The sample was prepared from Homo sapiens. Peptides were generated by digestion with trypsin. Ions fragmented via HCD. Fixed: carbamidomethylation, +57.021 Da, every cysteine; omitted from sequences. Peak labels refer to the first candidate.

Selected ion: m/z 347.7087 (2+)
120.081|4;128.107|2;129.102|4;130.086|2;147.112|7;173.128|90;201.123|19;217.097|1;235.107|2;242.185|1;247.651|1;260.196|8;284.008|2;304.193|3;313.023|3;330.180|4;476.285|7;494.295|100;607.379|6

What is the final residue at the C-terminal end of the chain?
K (lysine).

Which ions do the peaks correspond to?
{"Imm-F": 120.08, "y1-H2O": 129.10, "y1-NH3": 130.09, "y1": 147.11, "a2": 173.13, "b2": 201.12, "FS-H2O internal": 217.10, "FS internal": 235.11, "y2-H2O": 242.19, "y4^2": 247.65, "y2": 260.20, "y5^2": 304.19, "b3-H2O": 330.18, "y4-H2O": 476.29, "y4": 494.30, "y5": 607.38}

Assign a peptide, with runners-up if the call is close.
SLFSLK
Match confidence: 85%
Lower-ranked matches: SIFSLK (confidence 10%)
The sequence fits with Ile and with Leu.

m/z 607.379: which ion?
m/z 607.379 is y5: the last 5 residues (LFSLK), charge 1+.

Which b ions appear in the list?
b2.

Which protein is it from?
FH1/FH2 domain-containing protein 1 (FHOD1, Q9Y613), residues 138 to 143; it is shared, with other genes numbering 2.

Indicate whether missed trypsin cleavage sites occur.
The peptide contains none.